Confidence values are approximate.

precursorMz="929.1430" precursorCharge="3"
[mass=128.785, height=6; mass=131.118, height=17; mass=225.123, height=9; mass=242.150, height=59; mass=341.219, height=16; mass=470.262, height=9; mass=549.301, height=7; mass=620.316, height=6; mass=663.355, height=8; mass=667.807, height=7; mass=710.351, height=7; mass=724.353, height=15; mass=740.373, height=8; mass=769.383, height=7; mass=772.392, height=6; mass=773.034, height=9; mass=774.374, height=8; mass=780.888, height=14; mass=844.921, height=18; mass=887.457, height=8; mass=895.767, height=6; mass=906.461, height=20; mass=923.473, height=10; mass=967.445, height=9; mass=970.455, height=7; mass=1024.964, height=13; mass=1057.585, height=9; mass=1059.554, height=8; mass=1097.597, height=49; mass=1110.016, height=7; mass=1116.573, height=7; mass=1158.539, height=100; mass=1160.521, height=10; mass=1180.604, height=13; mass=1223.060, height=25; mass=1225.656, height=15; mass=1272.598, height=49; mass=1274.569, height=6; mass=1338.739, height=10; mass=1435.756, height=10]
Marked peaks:
mz,ion
774.374,y6+
887.457,y7+ +L
1097.597,y9+ +PL
549.301,y9++
1225.656,y10+ +Q
1338.739,y11+ +I
667.807,b12++
724.353,b13++ +I
780.888,b14++ +I
844.921,b15++ +Q
923.473,precursor-NH3+++
470.262,internal DQII
Candidate: SNQTNHKPSPDQIIQPLLELDQNR
Confidence: 0.90
Calculated mass: 2784.4155 Da
Mass error: -3.0 ppm
Bond coverage: 6 of 23
Species: Mus musculus
Stretches of unproven order: S1-Q12, P16-L17, E19-R24

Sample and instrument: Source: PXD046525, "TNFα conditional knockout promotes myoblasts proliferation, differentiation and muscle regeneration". The sample was obtained from Mus musculus. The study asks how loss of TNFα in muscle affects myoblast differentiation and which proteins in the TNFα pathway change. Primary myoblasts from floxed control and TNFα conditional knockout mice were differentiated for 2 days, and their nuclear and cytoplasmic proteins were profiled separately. Recorded for this sample: material: primary myoblasts; genotype: floxed control (Tnf flox); time: 2 days differentiation; extract: nuclear protein fraction. The peptides result from digestion with trypsin. MS2 spectra: HCD, acquired on Orbitrap Exploris 480.